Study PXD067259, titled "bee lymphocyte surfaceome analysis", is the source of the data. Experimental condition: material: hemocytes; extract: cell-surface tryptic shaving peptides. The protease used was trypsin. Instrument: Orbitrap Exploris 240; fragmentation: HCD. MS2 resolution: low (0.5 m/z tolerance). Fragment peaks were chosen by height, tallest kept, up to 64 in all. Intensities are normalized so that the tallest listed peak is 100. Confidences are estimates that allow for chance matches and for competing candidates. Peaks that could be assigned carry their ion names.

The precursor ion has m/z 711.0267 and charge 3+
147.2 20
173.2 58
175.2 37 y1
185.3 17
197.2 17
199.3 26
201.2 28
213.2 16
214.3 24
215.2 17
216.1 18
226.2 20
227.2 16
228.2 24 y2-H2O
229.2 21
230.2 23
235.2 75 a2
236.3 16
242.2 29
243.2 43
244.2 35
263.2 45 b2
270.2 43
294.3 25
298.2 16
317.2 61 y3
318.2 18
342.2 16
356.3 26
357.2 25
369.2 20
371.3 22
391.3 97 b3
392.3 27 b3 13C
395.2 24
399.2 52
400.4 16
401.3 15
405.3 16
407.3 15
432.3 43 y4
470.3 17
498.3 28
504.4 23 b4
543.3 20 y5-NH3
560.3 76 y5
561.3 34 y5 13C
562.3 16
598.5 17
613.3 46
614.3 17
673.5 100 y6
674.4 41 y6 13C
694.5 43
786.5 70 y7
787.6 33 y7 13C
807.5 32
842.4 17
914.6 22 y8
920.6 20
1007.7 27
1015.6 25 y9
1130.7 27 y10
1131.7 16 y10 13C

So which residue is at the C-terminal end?
Arginine, symbol R.

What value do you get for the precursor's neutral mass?
2130.058 Da. Working: subtract the proton mass 1.00728 from the m/z, then multiply by 3.

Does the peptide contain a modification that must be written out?
None.

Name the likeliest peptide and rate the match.
YVQLPGDEVDTQLLQDAAR
Estimated probability: 99%

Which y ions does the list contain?
y1, y3, y4, y5, y6, y7, y8, y9 and y10.

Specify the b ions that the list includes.
b2, b3 and b4.

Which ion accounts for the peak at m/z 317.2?
m/z 317.2 corresponds to y3, i.e. the last 3 residues (AAR), charge 1+.